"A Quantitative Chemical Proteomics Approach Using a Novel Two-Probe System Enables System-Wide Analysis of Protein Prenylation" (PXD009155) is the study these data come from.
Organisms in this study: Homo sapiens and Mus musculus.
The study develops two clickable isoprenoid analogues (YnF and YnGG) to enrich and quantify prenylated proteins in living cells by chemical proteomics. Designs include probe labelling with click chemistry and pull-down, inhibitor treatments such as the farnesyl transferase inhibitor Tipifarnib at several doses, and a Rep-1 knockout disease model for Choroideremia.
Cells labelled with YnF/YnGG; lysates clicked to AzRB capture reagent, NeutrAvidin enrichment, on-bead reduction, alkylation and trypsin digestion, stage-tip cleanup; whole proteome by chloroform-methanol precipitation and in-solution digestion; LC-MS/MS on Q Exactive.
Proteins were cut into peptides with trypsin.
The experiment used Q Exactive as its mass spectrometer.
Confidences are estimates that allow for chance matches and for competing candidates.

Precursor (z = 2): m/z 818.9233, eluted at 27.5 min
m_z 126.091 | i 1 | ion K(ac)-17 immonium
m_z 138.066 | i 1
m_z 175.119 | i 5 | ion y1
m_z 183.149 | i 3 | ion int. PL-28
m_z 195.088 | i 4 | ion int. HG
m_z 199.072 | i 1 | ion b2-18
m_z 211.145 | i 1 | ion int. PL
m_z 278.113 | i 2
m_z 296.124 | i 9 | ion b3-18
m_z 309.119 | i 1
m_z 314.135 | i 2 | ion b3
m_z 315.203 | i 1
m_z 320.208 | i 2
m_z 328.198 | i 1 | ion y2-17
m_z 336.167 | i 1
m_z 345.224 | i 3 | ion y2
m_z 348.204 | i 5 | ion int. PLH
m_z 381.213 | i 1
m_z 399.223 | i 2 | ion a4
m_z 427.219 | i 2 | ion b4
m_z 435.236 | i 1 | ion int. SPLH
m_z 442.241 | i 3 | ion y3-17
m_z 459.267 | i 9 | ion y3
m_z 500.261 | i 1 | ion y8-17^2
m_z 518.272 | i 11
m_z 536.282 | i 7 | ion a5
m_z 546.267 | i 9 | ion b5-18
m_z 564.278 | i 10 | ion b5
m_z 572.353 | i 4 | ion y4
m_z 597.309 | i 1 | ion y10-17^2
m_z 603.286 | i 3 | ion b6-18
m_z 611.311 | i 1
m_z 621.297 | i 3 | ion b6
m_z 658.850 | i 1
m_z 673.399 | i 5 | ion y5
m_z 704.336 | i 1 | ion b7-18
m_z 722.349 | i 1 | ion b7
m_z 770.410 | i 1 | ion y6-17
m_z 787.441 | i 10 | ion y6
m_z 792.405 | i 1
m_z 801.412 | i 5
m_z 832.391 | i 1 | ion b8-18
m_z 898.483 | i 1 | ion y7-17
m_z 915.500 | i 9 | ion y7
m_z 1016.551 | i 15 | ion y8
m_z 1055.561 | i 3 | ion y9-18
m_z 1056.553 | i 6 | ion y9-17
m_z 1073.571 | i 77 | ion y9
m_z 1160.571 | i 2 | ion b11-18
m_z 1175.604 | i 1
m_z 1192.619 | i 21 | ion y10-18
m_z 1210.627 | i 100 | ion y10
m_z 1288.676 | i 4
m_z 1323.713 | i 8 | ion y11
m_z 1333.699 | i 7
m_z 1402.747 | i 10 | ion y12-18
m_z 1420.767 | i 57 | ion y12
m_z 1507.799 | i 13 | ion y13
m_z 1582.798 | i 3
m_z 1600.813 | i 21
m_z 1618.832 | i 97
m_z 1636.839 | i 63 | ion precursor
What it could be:
  ESPLHGTQNTINK[+42.0106]R (0.90)
Mods: acetylation on K13 | Elemental formula: C68H113N23O24 | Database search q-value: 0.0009 | Source protein: Avidin (AVD, P02701) | Protein's organism: Gallus gallus